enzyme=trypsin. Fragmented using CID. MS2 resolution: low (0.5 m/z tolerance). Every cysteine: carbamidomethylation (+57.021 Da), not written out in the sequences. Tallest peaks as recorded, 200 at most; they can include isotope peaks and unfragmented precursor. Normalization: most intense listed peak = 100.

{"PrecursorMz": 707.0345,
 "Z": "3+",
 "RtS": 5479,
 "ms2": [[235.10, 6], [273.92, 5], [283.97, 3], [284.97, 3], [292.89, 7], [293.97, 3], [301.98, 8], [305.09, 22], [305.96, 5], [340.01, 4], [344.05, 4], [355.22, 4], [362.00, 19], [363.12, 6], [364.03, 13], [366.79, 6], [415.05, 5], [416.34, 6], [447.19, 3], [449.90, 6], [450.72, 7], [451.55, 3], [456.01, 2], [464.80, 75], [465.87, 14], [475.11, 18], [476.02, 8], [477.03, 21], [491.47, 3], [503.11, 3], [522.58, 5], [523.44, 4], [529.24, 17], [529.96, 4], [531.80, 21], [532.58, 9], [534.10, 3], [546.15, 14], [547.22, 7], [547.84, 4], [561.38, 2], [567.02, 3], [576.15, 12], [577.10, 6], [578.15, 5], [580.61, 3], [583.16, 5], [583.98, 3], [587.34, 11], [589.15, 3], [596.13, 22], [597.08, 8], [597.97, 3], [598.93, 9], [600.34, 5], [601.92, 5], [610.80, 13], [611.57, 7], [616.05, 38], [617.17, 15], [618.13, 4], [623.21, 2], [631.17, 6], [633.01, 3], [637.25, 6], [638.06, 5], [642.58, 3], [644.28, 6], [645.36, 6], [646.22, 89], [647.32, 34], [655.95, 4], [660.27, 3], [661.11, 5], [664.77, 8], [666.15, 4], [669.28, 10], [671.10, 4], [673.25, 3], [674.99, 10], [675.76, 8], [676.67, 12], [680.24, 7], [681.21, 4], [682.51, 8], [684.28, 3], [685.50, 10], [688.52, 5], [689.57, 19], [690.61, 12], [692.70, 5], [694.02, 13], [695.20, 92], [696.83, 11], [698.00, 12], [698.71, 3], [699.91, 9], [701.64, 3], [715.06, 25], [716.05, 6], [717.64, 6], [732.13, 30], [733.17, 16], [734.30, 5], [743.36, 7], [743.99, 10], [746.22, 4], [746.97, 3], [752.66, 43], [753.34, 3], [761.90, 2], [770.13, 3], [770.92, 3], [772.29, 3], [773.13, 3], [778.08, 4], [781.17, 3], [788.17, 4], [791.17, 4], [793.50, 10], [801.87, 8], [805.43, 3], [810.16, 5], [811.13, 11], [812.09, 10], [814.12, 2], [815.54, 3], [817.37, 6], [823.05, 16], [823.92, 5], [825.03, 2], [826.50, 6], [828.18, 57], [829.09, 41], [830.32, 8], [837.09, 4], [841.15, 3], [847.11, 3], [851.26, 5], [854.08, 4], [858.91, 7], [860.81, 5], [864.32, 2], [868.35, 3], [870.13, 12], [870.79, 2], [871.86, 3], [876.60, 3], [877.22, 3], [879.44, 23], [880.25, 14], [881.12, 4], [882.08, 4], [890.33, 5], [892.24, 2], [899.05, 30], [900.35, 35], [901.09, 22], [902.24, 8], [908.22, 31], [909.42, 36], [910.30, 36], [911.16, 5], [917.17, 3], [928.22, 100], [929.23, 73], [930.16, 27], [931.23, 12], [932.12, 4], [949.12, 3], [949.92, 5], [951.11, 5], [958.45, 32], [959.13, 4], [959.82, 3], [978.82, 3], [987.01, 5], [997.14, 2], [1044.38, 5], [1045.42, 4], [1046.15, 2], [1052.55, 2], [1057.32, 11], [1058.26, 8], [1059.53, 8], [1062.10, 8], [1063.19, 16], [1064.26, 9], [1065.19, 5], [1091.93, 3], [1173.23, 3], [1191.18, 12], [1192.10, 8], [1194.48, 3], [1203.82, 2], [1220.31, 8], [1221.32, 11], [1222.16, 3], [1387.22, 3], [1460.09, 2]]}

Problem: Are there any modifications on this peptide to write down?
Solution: None.

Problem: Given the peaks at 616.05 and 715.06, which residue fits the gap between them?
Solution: The spacing comes out at 99.01. That corresponds to valine (V), residue mass 99.07.

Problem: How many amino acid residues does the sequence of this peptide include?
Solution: Number of residues: 19.

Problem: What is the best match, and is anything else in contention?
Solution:
- DWTNVVIAYEPVWAIGTGK (prob. 85%)
- DWTNVVLAYEPVWAIGTGK (prob. 15%)
I/L variants: identical fragment masses.

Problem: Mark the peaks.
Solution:
  362.00 y_4
  475.11 y_5
  546.15 y_6
  732.13 y_7
  928.22 y_9
  464.80 y_9 2+
  1057.32 y_10
  529.24 y_10 2+
  1220.31 y_11
  610.80 y_11 2+
  646.22 y_12 2+
  752.66 y_14 2+
  909.42 y_17 2+
  616.05 b_5
  715.06 b_6
  828.18 b_7
  531.80 b_9 2+
  1191.18 b_10
  596.13 b_10 2+
  879.44 b_15 2+
  908.22 b_16 2+
  958.45 b_17 2+
  900.35 y_17-H2O 2+
  598.93 b_5-NH3
  698.00 b_6-NH3
  811.13 b_7-NH3
  363.12 y_4 M+1
  547.22 y_6 M+1
  617.17 b_5 M+1
  716.05 b_6 M+1
  733.17 y_7 M+1
  929.23 y_9 M+1
  1058.26 y_10 M+1
  1192.10 b_10 M+1

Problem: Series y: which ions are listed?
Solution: y4, y5, y6, y7, y9, y10, y11, y12, y14 and y17.

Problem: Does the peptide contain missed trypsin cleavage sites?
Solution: None present.